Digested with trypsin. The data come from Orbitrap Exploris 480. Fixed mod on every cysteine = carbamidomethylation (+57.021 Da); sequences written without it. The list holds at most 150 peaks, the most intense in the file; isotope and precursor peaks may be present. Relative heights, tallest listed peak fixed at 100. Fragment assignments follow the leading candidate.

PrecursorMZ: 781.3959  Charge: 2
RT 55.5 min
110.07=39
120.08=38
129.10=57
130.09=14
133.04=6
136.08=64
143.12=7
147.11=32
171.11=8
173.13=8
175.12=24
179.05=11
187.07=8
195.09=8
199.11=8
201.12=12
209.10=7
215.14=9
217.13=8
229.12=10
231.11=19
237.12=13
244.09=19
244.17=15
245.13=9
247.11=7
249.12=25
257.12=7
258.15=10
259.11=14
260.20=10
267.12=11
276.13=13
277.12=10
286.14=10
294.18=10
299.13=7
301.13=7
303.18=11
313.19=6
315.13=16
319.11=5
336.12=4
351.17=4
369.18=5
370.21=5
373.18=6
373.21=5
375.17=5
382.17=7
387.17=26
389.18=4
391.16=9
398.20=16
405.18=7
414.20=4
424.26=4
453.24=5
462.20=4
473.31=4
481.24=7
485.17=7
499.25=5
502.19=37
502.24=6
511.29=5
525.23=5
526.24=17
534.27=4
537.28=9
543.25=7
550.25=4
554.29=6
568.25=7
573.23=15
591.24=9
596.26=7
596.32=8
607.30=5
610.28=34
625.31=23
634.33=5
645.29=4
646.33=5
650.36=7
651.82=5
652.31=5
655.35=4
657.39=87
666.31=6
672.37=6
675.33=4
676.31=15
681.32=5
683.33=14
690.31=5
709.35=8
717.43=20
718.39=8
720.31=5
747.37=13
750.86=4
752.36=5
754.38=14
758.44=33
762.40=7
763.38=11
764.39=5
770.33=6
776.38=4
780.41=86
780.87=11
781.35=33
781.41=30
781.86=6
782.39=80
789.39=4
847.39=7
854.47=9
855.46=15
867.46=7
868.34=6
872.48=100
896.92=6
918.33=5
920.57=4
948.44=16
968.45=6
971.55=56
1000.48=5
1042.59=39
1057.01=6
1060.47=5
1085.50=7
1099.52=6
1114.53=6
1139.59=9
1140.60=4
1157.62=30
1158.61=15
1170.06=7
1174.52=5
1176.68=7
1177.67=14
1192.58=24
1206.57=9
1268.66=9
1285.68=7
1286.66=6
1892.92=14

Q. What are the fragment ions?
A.
  120.08 imm(F)
  129.10 y1-18
  130.09 y1-17
  143.12 AV-28 internal
  147.11 y1
  171.11 AV internal
  187.07 DA internal
  199.11 TP internal
  244.09 QD internal
  249.12 a2
  259.11 b2-18
  260.20 y2
  276.13 FQ internal
  277.12 b2
  286.14 DAV internal
  299.13 PSN internal
  315.13 QDA internal
  387.17 b3-18
  391.16 FQD internal
  398.20 PSNV internal
  405.18 b3
  414.20 QDAV internal
  462.20 FQDA internal
  473.31 y4
  502.19 b4-18
  511.29 PSNVL internal
  573.23 b5-18
  591.24 b5
  634.33 y12-18(2+)
  657.39 y6
  690.31 b6
  758.44 y7
  854.47 y8-18
  855.46 y8-17
  872.48 y8
  971.55 y9
  1042.59 y10
  1157.62 y11
  1268.66 y12-17
  1285.68 y12

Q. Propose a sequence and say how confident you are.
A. EFQDAVNTPSNVLK (confidence 99%)

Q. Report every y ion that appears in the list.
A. y1, y2, y4, y6, y7, y8, y9, y10, y11 and y12.

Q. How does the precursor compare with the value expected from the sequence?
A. Theoretical m/z = 781.3965, thus error = -0.7 ppm.